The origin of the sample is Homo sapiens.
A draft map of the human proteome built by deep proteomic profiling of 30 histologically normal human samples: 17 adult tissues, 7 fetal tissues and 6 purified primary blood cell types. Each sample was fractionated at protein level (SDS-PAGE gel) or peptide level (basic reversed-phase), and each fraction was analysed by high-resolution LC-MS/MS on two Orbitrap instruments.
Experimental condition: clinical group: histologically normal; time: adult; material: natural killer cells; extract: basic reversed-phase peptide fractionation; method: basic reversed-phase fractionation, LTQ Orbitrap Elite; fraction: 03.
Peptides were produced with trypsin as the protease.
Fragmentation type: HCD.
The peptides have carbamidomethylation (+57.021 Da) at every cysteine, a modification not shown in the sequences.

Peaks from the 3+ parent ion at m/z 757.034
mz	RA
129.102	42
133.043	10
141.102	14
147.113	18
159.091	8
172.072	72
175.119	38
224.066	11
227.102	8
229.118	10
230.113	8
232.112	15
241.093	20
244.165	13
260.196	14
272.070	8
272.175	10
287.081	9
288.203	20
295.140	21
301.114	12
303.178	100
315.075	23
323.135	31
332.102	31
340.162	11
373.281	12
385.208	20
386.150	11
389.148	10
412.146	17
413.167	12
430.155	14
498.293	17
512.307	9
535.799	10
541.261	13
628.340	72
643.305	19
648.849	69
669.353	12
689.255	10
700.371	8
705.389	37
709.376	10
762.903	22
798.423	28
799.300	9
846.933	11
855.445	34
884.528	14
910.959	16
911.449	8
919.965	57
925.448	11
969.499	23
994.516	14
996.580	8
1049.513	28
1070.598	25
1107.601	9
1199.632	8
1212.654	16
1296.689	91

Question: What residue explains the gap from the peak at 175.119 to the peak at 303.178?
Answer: Taking the difference yields 128.059, in agreement with glutamine (Q), residue mass 128.059.

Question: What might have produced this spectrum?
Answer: [Carbamyl]-QCVENADLPEGEKKPIDQR
Match probability: 99%

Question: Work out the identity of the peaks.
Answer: 303.178 -> y2, 1296.689 -> y11, 628.340 -> y5, 172.072 -> b1, 648.849 -> y11 2+, 919.965 -> y16 2+, 175.119 -> y1, 705.389 -> y12 2+, 855.445 -> y15 2+, 332.102 -> b2, 798.423 -> y14 2+, 1049.513 -> y18 2+, 1070.598 -> y9, 969.499 -> y17 2+, 315.075 -> b2-NH3, 762.903 -> y13 2+, 910.959 -> y16-H2O 2+, 430.155 -> internal ENAD, 884.528 -> y7, 541.261 -> internal PEGEK, 413.167 -> internal PEGE, 301.114 -> internal NAD, 669.353 -> internal PEGEKK, 846.933 -> y15-NH3 2+, 133.043 -> Imm-C(cam), 389.148 -> internal CVE, 229.118 -> internal VE, 535.799 -> y9 2+, 1199.632 -> y10, 227.102 -> internal PE, 911.449 -> y16-NH3 2+

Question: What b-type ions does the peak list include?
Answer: b1 and b2.

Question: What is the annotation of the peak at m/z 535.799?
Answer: Ion: y9 2+. m/z: 535.799. Corresponds to the last 9 residues (GEKKPIDQR), charge 2+.

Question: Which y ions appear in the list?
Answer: y1, y2, y5, y7, y9, y10, y11, y12, y13, y14, y15, y16, y17 and y18.